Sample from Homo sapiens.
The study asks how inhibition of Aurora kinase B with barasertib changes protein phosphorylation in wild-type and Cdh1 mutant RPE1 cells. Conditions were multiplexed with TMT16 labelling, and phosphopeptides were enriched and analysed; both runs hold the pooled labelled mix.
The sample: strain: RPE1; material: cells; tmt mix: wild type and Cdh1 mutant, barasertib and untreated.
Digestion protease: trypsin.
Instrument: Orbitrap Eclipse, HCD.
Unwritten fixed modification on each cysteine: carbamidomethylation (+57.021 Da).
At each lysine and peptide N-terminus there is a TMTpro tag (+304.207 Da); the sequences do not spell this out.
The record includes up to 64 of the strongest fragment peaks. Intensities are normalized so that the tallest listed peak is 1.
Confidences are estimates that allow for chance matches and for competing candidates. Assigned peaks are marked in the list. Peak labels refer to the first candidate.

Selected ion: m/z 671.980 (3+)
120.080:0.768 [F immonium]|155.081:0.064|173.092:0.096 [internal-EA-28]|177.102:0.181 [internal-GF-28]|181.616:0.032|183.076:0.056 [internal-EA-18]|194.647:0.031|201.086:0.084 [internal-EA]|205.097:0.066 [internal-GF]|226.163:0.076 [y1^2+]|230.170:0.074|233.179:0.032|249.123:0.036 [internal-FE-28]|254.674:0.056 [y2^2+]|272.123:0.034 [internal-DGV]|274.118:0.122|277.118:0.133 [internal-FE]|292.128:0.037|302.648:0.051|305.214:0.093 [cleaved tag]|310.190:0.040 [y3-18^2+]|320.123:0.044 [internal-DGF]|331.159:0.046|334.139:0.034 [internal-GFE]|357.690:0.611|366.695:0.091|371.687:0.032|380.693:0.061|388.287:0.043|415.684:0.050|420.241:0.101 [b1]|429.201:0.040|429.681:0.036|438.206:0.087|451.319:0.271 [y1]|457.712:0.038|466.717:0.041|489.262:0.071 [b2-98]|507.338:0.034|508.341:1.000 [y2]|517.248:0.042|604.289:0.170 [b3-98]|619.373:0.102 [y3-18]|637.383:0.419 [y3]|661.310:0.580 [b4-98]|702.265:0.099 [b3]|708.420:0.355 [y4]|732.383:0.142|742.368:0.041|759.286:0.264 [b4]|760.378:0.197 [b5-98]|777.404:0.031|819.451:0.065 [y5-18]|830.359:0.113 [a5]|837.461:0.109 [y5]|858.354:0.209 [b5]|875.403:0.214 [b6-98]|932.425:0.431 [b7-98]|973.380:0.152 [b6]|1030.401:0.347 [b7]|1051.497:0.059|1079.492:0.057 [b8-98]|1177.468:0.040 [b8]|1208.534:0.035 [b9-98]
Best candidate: DS(ph)DGVDGFEAEGK
Conf.: high
Alternative assignments: n/a
Modified residues: phosphorylation on S2
Monoisotopic mass: 2012.9225 Da
Matched intensity: 79%
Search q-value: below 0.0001
Protein match: Zinc finger RNA-binding protein (ZFR, Q96KR1)
Taxon: Homo sapiens
Precursor neutral mass: 2012.918 Da
Order not fixed by the main ion series: S2-D3